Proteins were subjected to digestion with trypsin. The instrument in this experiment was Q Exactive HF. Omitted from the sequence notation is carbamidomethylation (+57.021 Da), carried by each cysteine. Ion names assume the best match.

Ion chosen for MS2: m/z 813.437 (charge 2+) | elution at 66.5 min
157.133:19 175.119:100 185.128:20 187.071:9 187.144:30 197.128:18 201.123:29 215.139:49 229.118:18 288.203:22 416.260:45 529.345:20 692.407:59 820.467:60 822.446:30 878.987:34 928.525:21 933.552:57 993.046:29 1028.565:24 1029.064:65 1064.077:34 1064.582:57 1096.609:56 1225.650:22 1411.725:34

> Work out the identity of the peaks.
- 175.12: y1 +R
- 288.20: y2 +L
- 416.26: y4 +GA
- 529.35: y5 +L
- 692.41: y6 +Y
- 820.47: y7 +Q
- 933.55: y8 +L
- 1096.61: y9 +Y
- 1225.65: y10 +E
- 1411.73: y12 +GE
- 215.14: b2 +LT
- 197.13: b2-H2O
- 187.14: a2
- 157.13: internal AL-CO
- 185.13: internal AL
- 187.07: internal GE

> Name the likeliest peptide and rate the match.
1) LTGEEYLQYLGALR (90%)

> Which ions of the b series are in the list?
b2.